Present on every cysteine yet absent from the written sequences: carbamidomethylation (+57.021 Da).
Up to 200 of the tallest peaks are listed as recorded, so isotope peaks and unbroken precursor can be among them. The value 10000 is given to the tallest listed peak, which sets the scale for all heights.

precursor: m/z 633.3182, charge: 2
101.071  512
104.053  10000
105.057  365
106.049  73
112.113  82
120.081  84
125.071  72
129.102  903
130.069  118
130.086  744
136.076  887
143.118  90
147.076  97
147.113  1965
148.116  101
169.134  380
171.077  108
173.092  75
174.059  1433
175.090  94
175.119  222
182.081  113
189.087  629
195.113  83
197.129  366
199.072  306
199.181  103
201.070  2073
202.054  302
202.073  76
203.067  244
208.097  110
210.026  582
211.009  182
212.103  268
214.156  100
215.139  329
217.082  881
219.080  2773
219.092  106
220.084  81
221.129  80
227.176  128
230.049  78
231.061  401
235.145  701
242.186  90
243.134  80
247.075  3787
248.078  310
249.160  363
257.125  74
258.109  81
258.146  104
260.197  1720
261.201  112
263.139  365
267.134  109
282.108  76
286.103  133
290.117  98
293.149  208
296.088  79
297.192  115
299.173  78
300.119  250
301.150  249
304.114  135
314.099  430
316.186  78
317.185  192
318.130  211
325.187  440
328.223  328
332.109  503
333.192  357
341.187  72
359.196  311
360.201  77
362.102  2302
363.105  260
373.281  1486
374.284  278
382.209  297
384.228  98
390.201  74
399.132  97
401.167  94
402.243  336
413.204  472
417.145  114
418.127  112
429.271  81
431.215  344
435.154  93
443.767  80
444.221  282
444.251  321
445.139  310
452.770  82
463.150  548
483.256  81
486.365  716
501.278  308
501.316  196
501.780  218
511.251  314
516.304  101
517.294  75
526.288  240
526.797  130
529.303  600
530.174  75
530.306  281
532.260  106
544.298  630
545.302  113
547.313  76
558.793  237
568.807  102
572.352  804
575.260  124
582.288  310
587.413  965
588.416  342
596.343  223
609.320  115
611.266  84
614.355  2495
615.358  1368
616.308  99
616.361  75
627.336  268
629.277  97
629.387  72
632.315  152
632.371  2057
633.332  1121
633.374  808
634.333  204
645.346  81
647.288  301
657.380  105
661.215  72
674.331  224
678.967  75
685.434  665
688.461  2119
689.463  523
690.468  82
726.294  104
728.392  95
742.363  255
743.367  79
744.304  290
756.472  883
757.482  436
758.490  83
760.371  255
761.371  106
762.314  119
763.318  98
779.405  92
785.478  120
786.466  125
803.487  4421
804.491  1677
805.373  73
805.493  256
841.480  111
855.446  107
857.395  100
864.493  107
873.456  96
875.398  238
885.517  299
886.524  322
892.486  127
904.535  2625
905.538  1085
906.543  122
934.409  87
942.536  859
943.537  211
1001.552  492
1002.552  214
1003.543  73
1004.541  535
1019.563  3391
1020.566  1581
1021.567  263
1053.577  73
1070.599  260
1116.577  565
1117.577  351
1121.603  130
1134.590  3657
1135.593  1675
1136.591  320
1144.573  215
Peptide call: MDDTN[+0.9840]TTLLLK - almost certain, 99%
Calculated monoisotopic mass: 1264.6221 Da
Species: Synechocystis sp.
Assignments: 104.053 (M immonium) | 105.057 (M immonium 13C) | 129.102 (y1-H2O) | 130.086 (y1-NH3) | 147.113 (y1) | 148.116 (y1 13C) | 189.087 (internal DT-CO) | 197.129 (internal TL-H2O) | 199.072 (internal DT-H2O) | 199.181 (internal LL-CO) | 203.067 (internal DD-CO) | 215.139 (internal TL) | 217.082 (internal DT) | 219.080 (a2) | 220.084 (a2 13C) | 227.176 (internal LL) | 231.061 (internal DD) | 242.186 (y2-H2O) | 247.075 (b2) | 248.078 (b2 13C) | 260.197 (y2) | 261.201 (y2 13C) | 300.119 (internal TN[+0.9840]T-H2O) | 314.099 (internal DDT-H2O) | 316.186 (internal TTL) | 318.130 (internal TN[+0.9840]T) | 328.223 (internal TLL) | 332.109 (internal DDT) | 362.102 (b3) | 363.105 (b3 13C) | 373.281 (y3) | 374.284 (y3 13C) | 402.243 (y7²⁺) | 429.271 (internal TTLL) | 431.215 (internal N[+0.9840]TTL) | 435.154 (a4) | 443.767 (y8-H2O²⁺) | 445.139 (b4-H2O) | 452.770 (y8²⁺) | 463.150 (b4) | 486.365 (y4) | 501.278 (y9-H2O²⁺) | 501.780 (y9-H2O²⁺ 13C) | 558.793 (y10-H2O²⁺) | 587.413 (y5) | 588.416 (y5 13C) | 661.215 (b6-H2O) | 688.461 (y6) | 689.463 (y6 13C) | 690.468 (y6 13C2) | 785.478 (y7-H2O) | 786.466 (y7-NH3) | 803.487 (y7) | 804.491 (y7 13C) | 805.493 (y7 13C2) | 886.524 (y8-H2O) | 904.535 (y8) | 905.538 (y8 13C) | 906.543 (y8 13C2) | 1001.552 (y9-H2O) | 1002.552 (y9-H2O 13C) | 1019.563 (y9) | 1020.566 (y9 13C) | 1021.567 (y9 13C2) | 1116.577 (y10-H2O) | 1117.577 (y10-H2O 13C) | 1134.590 (y10) | 1135.593 (y10 13C) | 1136.591 (y10 13C2)

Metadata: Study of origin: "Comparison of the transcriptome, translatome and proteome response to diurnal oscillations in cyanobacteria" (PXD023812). Origin (species): Synechocystis sp. PCC 6803 substr. GT-I. Bead-beating lysis in 8 M urea/TEAB, DTT/CAA reduction-alkylation, Lys-C then trypsin digestion, C18 Sep-Pak cleanup; nanoLC on 50 cm C18 column, 90 min gradient, Q Exactive HF data-dependent Top 8 acquisition. Enzymatic digestion was performed using trypsin. Instrument: Q Exactive HF (fragmentation by HCD).